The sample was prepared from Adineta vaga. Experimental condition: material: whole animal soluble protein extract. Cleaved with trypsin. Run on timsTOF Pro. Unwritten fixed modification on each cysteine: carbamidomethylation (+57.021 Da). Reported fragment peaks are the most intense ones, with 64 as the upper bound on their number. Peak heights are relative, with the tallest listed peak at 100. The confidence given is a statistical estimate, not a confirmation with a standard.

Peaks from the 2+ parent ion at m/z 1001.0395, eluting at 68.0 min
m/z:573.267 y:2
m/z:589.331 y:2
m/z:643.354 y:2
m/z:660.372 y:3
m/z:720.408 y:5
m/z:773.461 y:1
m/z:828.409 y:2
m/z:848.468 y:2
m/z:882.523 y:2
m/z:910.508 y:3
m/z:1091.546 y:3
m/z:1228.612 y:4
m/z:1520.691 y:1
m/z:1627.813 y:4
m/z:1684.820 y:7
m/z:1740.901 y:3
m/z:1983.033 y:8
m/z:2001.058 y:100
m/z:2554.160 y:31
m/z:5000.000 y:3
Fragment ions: 2001.058 is precursor; 720.408 is y6; 1228.612 is y10; 1627.813 is y14; 1091.546 is y9; 660.372 is b6; 910.508 is b8; 1740.901 is y15; 643.354 is b6-NH3; 848.468 is y7; 882.523 is a8; 589.331 is b5; 773.461 is b7
Call: FLISQALHNEQPTLFSR
How sure: 99%
Backbone bonds with an ion: 8 of 16
Precursor neutral mass: 2000.064 Da